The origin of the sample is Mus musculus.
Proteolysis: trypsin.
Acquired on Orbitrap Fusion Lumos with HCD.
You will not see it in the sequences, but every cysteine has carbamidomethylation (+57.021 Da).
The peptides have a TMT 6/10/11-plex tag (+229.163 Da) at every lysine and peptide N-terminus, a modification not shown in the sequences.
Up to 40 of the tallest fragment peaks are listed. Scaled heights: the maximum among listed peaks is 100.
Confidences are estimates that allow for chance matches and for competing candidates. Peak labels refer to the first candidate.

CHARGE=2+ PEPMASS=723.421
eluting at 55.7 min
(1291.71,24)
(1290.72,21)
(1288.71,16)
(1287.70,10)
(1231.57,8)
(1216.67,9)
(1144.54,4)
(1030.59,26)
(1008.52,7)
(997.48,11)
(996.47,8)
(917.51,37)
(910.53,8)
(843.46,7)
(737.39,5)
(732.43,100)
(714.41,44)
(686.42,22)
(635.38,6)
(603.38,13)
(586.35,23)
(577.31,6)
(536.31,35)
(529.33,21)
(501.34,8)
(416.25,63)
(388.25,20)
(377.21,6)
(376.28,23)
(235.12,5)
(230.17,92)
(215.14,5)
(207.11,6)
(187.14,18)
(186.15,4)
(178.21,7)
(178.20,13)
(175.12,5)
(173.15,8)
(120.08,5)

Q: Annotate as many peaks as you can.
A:
* 376.28 = y(1)
* 536.31 = y(2)
* 635.38 = y(3)
* 732.43 = y(4)
* 917.51 = y(6)
* 1030.59 = y(7)
* 416.25 = b(1)
* 529.33 = b(2)
* 586.35 = b(3)
* 714.41 = b(4)
* 910.53 = b(6)
* 843.46 = y(5)-NH3
* 388.25 = a(1)
* 501.34 = a(2)
* 686.42 = a(4)
* 230.17 = cleaved tag

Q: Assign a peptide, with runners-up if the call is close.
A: WIGQPVCK [firm]

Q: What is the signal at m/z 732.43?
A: At m/z 732.43 the ion is y(4), which denotes the last 4 residues (PVCK), charge 1+.

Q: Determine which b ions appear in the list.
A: b1, b2, b3, b4 and b6.